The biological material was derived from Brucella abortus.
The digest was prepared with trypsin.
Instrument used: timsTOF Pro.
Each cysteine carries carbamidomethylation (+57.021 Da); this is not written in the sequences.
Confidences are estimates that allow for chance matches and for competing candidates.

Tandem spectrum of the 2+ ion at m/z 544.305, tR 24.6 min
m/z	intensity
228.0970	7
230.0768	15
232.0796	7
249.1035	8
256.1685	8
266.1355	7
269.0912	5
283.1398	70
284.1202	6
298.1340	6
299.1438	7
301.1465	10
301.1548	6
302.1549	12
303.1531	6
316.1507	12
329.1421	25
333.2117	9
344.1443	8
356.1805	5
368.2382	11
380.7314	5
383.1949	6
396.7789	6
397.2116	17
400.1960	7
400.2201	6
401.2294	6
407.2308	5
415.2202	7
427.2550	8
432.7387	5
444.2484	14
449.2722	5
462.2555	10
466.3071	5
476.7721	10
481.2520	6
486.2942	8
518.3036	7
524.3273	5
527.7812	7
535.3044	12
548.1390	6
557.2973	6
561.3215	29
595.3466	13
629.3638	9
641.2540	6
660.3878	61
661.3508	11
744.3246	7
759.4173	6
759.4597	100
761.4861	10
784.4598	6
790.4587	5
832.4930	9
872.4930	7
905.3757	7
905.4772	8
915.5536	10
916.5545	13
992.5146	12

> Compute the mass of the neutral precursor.
1086.595 Da; that is (m/z − 1.00728) times 2.

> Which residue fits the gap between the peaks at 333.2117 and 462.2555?
Peak-to-peak difference 129.0438; matches glutamate (E), residue mass 129.0426.

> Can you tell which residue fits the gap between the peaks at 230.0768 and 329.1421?
Gap: 99.0653 | Match: valine (V) | Residue mass: 99.0684

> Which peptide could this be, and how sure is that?
#1 GDGVVVVESVK (almost certain, 99%)

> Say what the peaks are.
333.2117 (y3) | 462.2555 (y4) | 561.3215 (y5) | 660.3878 (y6) | 759.4597 (y7) | 915.5536 (y9) | 230.0768 (b3) | 329.1421 (b4) | 444.2484 (y4-H2O) | 449.2722 (y9-H2O++) | 535.3044 (precursor-H2O++) | 316.1507 (int. VES) | 415.2202 (int. VVES) | 427.2550 (int. VVVE)

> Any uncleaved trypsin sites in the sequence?
No site was missed.

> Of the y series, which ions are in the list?
y3, y4, y5, y6, y7 and y9.

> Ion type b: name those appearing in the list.
b3 and b4.